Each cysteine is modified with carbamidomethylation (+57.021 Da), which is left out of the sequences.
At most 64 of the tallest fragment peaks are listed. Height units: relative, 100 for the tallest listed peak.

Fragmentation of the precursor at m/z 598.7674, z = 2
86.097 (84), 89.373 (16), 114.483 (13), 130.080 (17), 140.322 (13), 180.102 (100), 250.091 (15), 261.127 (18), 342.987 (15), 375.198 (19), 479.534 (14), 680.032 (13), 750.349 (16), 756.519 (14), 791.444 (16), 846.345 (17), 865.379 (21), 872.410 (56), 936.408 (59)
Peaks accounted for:
375.198  y3 +AER
750.349  y6 +M(ox)DI
865.379  y7 +D
936.408  y8 +A
261.127  b2 +IM(ox)
872.410  y8-CH4SO
86.097  imm(L/I)
Top candidate: IM(ox)ADM(ox)DIAER 0.90
Modified residues: oxidation on M2 and oxidation on M5 | Elemental formula: C47H81N13O19S2 | Precursor mass error: -0.9 ppm | Intensity explained: 51% | Cleavages seen: 4 of 9 | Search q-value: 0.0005

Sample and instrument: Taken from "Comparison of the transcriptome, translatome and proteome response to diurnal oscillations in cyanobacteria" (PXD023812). Sample from Synechocystis sp. PCC 6803 substr. GT-I. Conditions of this sample: strain: PCC 6803 substrain GT-I; material: cells; medium: BG-11; setting: turbidostat photobioreactor, artificial day-night light regime, 7% CO2. Digestion was done with trypsin. Spectra were recorded on Q Exactive HF using HCD fragmentation.